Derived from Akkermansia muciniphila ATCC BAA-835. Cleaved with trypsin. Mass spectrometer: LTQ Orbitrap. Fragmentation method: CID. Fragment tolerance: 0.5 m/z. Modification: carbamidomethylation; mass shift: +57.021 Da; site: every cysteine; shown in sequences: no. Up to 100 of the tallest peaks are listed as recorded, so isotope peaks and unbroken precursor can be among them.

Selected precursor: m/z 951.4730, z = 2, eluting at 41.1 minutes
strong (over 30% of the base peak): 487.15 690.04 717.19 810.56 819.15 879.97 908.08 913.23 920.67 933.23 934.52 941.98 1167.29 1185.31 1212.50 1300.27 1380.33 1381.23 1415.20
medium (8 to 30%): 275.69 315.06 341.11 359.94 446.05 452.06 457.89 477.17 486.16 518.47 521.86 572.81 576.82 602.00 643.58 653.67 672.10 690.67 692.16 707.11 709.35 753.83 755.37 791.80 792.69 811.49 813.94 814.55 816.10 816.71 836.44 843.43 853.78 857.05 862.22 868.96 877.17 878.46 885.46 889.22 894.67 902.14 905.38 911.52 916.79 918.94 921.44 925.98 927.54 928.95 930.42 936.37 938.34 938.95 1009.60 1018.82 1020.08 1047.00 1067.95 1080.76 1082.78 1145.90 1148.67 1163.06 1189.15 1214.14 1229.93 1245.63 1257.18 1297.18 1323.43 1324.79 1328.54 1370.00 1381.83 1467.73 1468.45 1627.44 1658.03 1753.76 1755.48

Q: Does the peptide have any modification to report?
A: Negative.

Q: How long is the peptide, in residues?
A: The peptide is 17 residues long.

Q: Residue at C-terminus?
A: The residue is lysine (K).

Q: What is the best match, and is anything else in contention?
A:
1. YTLGSPAPWLVDDPENK [99%]

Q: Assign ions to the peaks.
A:
b3-H2O 359.94
y4 487.15
b5 521.86
y5 602.00
b7-H2O 672.10
b7 690.04
y12++ 690.67
y6 717.19
y7 816.10
y15++ 819.15
precursor-H2O++ 941.98
b11-H2O 1167.29
b11 1185.31
y10 1212.50
b12 1300.27
y12 1380.33
y12 iso1 1381.23
b13 1415.20
b16 1755.48

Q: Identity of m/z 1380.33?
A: m/z 1380.33 is due to y12, that is, the last 12 residues (PAPWLVDDPENK), charge 1+.